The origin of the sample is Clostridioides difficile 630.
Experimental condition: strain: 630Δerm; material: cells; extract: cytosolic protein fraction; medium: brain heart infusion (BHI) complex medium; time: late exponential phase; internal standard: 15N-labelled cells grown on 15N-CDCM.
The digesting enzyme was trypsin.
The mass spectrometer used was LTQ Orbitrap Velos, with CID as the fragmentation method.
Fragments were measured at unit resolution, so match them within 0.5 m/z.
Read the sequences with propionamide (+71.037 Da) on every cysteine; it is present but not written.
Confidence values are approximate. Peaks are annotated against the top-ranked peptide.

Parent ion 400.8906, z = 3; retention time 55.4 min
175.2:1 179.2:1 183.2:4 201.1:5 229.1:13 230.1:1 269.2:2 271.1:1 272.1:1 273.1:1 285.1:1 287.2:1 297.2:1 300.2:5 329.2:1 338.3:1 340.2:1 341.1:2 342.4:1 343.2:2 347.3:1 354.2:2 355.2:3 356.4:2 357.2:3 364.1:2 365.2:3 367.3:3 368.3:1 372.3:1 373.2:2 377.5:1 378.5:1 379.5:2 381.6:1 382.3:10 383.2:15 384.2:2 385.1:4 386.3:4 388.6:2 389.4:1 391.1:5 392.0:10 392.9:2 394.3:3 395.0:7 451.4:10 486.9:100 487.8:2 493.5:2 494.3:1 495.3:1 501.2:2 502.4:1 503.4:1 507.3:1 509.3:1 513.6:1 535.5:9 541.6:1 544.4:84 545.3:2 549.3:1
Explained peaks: 201.1 -> a2, 229.1 -> b2, 300.2 -> b3, 451.4 -> y7 2+, 486.9 -> y8 2+, 535.5 -> y9-H2O 2+, 544.4 -> y9 2+
Top hit: IDALNEEIKR
How sure: fairly confident
Could also be: none
Elemental formula: C51H89N15O18; Mass error: -0.9 ppm; Intensity explained: 62%; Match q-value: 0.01; From protein: Chromosome partition protein Smc (smc, Q18BB2); Precursor neutral mass: 1199.650 Da